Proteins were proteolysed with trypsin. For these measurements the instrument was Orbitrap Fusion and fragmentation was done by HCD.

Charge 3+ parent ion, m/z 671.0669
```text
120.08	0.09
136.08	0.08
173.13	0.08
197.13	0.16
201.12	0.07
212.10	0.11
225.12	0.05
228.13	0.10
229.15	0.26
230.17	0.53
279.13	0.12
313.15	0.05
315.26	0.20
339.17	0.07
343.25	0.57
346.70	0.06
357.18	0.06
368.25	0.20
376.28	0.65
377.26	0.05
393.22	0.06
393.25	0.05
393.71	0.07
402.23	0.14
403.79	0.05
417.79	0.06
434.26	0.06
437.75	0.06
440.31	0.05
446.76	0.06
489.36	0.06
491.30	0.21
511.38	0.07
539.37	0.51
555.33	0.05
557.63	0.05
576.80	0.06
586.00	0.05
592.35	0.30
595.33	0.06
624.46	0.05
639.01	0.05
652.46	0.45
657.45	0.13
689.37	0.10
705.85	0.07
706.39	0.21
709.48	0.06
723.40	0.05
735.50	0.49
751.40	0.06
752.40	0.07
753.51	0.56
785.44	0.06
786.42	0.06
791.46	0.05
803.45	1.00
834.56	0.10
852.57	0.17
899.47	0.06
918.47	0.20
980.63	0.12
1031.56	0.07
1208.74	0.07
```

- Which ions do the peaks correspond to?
  173.13 internal TV-CO; 197.13 internal PV; 201.12 internal TV; 212.10 internal PN; 228.13 internal VQ; 230.17 intact tag; 313.15 internal PNT; 315.26 a1; 343.25 b1; 357.18 internal QLD; 376.28 y1; 393.22 y5-H2O 2+; 393.71 y5-NH3 2+; 402.23 y5 2+; 440.31 b2; 491.30 y2; 511.38 a3; 539.37 b3; 592.35 y3; 624.46 a4; 652.46 b4; 689.37 y4-NH3; 706.39 y4; 735.50 b5-H2O; 753.51 b5; 785.44 y5-H2O; 786.42 y5-NH3; 803.45 y5; 834.56 b6-H2O; 852.57 b6; 918.47 y6; 980.63 b7; 1031.56 y7; 1208.74 b9

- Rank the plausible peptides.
  [+229.1629]-IPVLTVQLDPNTDK[+229.1629] (high, 99%)

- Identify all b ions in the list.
  b1, b2, b3, b4, b5, b6, b7 and b9.